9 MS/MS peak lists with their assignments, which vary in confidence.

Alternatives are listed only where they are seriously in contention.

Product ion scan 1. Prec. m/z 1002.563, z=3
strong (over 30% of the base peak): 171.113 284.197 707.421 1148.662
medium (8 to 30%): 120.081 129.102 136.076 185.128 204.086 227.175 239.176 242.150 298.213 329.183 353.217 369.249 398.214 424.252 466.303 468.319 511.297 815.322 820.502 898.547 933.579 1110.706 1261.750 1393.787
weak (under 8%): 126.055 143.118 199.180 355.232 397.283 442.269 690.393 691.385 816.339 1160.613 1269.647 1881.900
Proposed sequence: VALLASLQDGAFQNALMISQLLPVLNHK with an M+1 precursor [good, 90%]
Share of listed intensity explained: 76%
Protein's organism: Homo sapiens
Neutral mass: 3004.667 Da (M+1 peak)
Fragment annotation: 707.421 [y6]; 284.197 [b3]; 171.113 [b2]; 1148.662 [y10]; 120.081 [immonium F]; 820.502 [y7]; 298.213 [internal ALL]; 511.297 [y4]; 242.150 [internal LQ]; 369.249 [internal ALLA]; 933.579 [y8]; 398.214 [y3]; 424.252 [internal PVLN]; 329.183 [internal SLQ]; 129.102 [y1-H2O]; 1261.750 [y11]; 185.128 [internal AL]; 227.175 [internal LL]; 468.319 [b5]; 199.180 [internal LL-CO]; 690.393 [y6-NH3]; 355.232 [internal QLL]; 1160.613 [y21-NH3++]; 143.118 [a2]; 397.283 [b4]

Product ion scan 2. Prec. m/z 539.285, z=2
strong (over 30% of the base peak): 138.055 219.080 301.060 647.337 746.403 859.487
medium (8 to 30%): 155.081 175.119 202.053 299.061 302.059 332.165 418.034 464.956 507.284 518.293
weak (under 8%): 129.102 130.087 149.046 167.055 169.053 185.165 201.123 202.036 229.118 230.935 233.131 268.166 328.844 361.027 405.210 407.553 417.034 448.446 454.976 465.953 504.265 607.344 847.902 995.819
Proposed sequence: AM(+15.99)LVEITER [firm, 99%]
Share of listed intensity explained: 60%
Protein's organism: Homo sapiens
Neutral mass: 1076.555 Da
Fragment annotation: 859.487 [y7]; 746.403 [y6]; 219.080 [b2]; 647.337 [y5]; 332.165 [b3]; 507.284 [prec-CH4SO++]; 518.293 [y4]; 175.119 [y1]; 155.081 [b2-CH4SO]; 405.210 [y3]; 268.166 [b3-CH4SO]; 229.118 [internal VE]; 201.123 [internal VE-CO]

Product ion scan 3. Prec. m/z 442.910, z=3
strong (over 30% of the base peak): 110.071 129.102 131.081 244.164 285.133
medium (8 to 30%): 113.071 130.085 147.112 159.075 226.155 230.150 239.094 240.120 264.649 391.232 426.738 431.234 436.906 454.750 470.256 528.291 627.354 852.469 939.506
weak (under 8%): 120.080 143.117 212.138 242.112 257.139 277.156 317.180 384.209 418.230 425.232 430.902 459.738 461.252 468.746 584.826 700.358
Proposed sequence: GTTKSPQVHFPK [firm, 99%]
Share of listed intensity explained: 83%
Protein's organism: Homo sapiens
Neutral mass: 1325.708 Da
Fragment annotation: 129.102 [y1-H2O]; 131.081 [a2]; 244.164 [y2]; 285.133 [internal HF]; 110.071 [immonium H]; 230.150 [internal TK]; 470.256 [y8++]; 426.738 [y7++]; 391.232 [y3]; 264.649 [y4++]; 130.085 [y1-NH3]; 852.469 [y7]; 528.291 [y4]; 159.075 [b2]; 436.906 [prec-H2O+++]; 627.354 [y5]; 147.112 [y1]; 939.506 [y8]; 226.155 [y2-H2O]; 468.746 [b9++]; 212.138 [internal TK-H2O]; 584.826 [y10++]; 317.180 [internal TKS]; 120.080 [immonium F]; 459.738 [b9-H2O++]; 700.358 [b7]; 461.252 [y8-H2O++]; 418.230 [internal TTKS]; 242.112 [b3-H2O]; 257.139 [internal HF-CO]

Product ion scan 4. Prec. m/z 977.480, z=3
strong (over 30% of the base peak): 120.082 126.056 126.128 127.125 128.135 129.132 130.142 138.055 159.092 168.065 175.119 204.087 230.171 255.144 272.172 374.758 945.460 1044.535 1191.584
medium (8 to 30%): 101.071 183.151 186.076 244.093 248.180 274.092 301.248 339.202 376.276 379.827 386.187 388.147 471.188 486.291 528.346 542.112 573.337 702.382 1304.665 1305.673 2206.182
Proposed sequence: SDGQLQEGSPIQAWQLFVNEESTIPR with an M+1 precursor [tentative, 55%]; alternatively SDGQLQEGSPIQ(+0.98)AWQLFVNEESTIPR [speculative, 10%]; alternatively SDGQLQ(+0.98)EGSPIQAWQLFVNEESTIPR [speculative, 10%]; alternatively SDGQLQEGSPIQAWQ(+0.98)LFVNEESTIPR [speculative, 10%]
Protein's organism: Homo sapiens
Neutral mass: 2929.418 Da (M+1 peak)
Fragment annotation, taking the likeliest candidate: 272.172 [y2]; 159.092 [immonium W]; 945.460 [y8]; 120.082 [immonium F]; 1044.535 [y9]; 175.119 [y1]; 255.144 [y2-NH3]; 573.337 [y5]; 101.071 [immonium Q]; 388.147 [b4]; 339.202 [internal PIQ]; 702.382 [y6]

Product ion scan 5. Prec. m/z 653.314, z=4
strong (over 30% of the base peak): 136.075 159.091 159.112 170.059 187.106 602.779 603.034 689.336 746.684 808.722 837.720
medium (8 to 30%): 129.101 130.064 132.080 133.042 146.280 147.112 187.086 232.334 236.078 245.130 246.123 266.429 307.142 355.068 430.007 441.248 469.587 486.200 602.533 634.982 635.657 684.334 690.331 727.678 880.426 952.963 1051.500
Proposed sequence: VSWGDYPC(+57.02)ARPNRPGVYTNLC(+57.02)K [good, 90%]
Share of listed intensity explained: 55%
Protein's organism: Homo sapiens
Neutral mass: 2609.227 Da
Fragment annotation: 159.091 [immonium W]; 746.684 [y19+++]; 689.336 [y17+++]; 837.720 [y21+++]; 159.112 [a2]; 187.106 [b2]; 136.075 [immonium Y]; 147.112 [y1]; 129.101 [y1-H2O]; 880.426 [y7-NH3]; 307.142 [y2]; 634.982 [y16+++]; 727.678 [y18+++]; 133.042 [immonium C(cam)]

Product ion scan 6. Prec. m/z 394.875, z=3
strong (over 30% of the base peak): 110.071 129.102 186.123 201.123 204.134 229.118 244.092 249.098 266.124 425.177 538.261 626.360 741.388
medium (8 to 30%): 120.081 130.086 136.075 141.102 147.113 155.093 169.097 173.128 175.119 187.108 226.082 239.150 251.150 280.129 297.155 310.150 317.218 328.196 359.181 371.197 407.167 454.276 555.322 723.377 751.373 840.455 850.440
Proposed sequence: VENVDATHIGK [firm, 99%]
Share of listed intensity explained: 68%
Protein's organism: Homo sapiens
Neutral mass: 1181.603 Da
Fragment annotation: 741.388 [y7]; 201.123 [a2]; 186.123 [y2-H2O]; 129.102 [y1-H2O]; 425.177 [internal DATH]; 110.071 [immonium H]; 204.134 [y2]; 229.118 [b2]; 626.360 [y6]; 244.092 [internal EN]; 317.218 [y3]; 454.276 [y4]; 226.082 [internal EN-H2O]; 147.113 [y1]; 130.086 [y1-NH3]; 840.455 [y8]; 251.150 [internal HI]; 310.150 [internal ATH]; 555.322 [y5]; 723.377 [y7-H2O]; 187.108 [y2-NH3]; 371.197 [y7++]

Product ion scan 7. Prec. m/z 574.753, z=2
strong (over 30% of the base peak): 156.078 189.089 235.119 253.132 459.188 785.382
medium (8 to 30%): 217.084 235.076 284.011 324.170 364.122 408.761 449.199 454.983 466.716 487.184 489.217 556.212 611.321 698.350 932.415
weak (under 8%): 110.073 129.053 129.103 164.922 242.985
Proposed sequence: SEM(+15.99)SSSSLAPH [firm, 99%]
Share of listed intensity explained: 69%
Protein's organism: Homo sapiens
Neutral mass: 1147.491 Da
Fragment annotation: 253.132 [y2]; 235.119 [y2-H2O]; 156.078 [y1]; 785.382 [y8]; 189.089 [a2]; 698.350 [y7]; 611.321 [y6]; 217.084 [b2]; 466.716 [y9++]; 324.170 [y3]; 235.076 [internal M(+15.99)S]; 364.122 [b3]; 932.415 [y9]; 110.073 [immonium H]

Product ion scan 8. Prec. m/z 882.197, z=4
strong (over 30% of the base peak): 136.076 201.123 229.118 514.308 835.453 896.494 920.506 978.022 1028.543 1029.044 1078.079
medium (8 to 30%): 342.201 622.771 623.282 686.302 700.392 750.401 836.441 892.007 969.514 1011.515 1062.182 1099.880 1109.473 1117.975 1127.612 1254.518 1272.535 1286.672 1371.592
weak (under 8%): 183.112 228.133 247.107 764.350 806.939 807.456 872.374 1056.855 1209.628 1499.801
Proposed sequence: LLNC(+57.02)SFKC(+57.02)SYVVTNGLGINVFKDPVADPNKR [good, 90%]
Share of listed intensity explained: 31%
Protein's organism: Homo sapiens
Neutral mass: 3524.759 Da
Fragment annotation: 514.308 [y4]; 835.453 [y15++]; 896.494 [y8]; 920.506 [y17++]; 136.076 [immonium Y]; 750.401 [y13++]; 1011.515 [y9]; 1286.672 [y11]; 892.007 [y16++]; 228.133 [internal GLG]; 806.939 [y14++]; 1499.801 [y13]

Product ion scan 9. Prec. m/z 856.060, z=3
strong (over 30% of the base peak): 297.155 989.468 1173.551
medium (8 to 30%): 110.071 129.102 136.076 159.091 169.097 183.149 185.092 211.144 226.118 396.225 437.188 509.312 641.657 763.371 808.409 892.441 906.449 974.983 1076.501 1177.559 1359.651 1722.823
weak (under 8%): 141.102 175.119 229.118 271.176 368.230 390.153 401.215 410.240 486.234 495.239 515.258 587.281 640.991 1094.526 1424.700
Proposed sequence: (+43.01)-AVGALHHDPEHWPSPETFNPER [good, 90%]
Share of listed intensity explained: 50%
Protein's organism: Homo sapiens
Neutral mass: 2565.158 Da
Fragment annotation: 1173.551 [y10]; 989.468 [y8]; 110.071 [immonium H]; 159.091 [immonium W]; 1076.501 [y9]; 763.371 [y6]; 185.092 [internal PS]; 515.258 [y4]; 390.153 [internal HHD]; 587.281 [y10++]; 486.234 [y8-H2O++]; 495.239 [y8++]; 175.119 [y1]; 401.215 [y3]

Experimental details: organism=Homo sapiens. Note that fragmentation was by HCD.